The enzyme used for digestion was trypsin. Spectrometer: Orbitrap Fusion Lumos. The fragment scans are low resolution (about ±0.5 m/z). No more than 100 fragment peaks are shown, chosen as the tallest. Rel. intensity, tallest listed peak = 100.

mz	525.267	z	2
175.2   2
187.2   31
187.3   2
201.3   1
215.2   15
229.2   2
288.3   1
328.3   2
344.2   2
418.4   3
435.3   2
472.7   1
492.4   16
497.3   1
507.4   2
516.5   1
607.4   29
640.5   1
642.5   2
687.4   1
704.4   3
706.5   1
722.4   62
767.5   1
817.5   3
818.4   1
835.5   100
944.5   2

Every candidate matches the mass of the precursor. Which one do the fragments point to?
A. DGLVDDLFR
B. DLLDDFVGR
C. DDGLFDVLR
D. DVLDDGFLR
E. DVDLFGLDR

It is D, DVLDDGFLR. b and y ions matched to peaks: 2 for A, 3 for B, 2 for C, 10 for D and 5 for E.

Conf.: 99%
Explained peaks: 175.2 is y1, 187.2 is a2, 215.2 is b2, 288.3 is y2, 435.3 is y3, 492.4 is y4, 607.4 is y5, 704.4 is y6-H2O, 722.4 is y6, 817.5 is y7-H2O, 835.5 is y7